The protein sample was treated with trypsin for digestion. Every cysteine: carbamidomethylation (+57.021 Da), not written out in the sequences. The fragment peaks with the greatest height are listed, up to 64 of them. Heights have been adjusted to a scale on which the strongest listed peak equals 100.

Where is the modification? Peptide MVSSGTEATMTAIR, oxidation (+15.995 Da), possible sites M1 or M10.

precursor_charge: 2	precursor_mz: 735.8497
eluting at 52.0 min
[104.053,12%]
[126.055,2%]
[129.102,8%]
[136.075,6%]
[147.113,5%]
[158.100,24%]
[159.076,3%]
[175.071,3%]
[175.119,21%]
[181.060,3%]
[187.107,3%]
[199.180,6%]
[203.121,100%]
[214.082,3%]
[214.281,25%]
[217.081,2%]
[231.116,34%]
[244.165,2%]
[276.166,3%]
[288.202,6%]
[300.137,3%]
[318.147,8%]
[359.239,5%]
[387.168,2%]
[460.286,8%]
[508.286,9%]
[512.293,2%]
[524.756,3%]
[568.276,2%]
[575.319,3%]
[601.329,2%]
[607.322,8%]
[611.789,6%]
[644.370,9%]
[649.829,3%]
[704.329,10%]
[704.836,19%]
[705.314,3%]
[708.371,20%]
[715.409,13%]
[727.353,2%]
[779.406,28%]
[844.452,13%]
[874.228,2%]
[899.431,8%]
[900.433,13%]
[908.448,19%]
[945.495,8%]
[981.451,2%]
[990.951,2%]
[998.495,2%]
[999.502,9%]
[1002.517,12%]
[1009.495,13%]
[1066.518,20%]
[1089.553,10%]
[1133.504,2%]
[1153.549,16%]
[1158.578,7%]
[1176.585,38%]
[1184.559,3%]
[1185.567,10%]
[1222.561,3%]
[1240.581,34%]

Result: site M10, MVSSGTEATM[Oxidation]TAIR. Take b2+ at 231.116, y7+ at 779.406 and y12+ at 1240.581: this evidence fits M10 and not M1.

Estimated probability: 99%
Peaks accounted for:
- y1+, 175.119
- y2+, 288.202
- y3+, 359.239
- y4+, 460.286
- y5+, 607.322
- y6+, 708.371
- y7+, 779.406
- y8+, 908.448
- y9+, 1009.495
- y10+, 1066.518
- y11+, 1153.549
- y12+, 1240.581
- b2+, 231.116
- b3+, 318.147
- y6-CH4SO+, 644.370
- y7-CH4SO+, 715.409
- y8-CH4SO+, 844.452
- y9-CH4SO+, 945.495
- y10-CH4SO+, 1002.517
- y10-H2O++, 524.756
- y11-CH4SO+, 1089.553
- y11-H2O++, 568.276
- y12-CH4SO+, 1176.585
- y12-H2O+, 1222.561
- y12-H2O++, 611.789
- b3-H2O+, 300.137
- b4-H2O+, 387.168
- a2+, 203.121
- internal GT, 159.076
- internal SS, 175.071
- internal VS, 187.107
- imm(M), 104.053